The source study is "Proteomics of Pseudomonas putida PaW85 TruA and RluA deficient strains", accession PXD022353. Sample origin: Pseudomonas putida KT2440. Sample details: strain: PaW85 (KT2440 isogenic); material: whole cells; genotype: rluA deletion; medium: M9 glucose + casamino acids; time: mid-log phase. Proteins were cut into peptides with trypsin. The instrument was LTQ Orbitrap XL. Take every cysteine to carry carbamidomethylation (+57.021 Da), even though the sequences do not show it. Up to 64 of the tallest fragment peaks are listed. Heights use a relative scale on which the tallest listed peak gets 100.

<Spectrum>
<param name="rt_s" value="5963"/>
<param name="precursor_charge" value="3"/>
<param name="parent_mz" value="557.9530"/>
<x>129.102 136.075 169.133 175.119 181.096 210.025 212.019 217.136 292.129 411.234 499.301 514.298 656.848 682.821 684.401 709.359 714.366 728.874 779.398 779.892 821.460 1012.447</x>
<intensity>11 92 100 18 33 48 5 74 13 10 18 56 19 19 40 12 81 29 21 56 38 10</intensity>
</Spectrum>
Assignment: LMDYAEKHGIPIER
Confidence in the match: very strong
PTMs: none
Chemical formula: C74H118N20O22S
Calculated mass: 1670.8450 Da
Error: -4.7 ppm
Intensity explained: 60%
Backbone bonds with an ion: 7 of 13
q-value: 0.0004
Protein's organism: Pseudomonas putida
Residues the ladder does not order: Y4-K7, G9-I10, P11-E13
Explained peaks:
175.119,y1
514.298,y4
684.401,y6
821.460,y7
411.234,y7^2+
656.848,y11^2+
714.366,y12^2+
779.892,y13^2+
217.136,a2
136.075,imm(Y)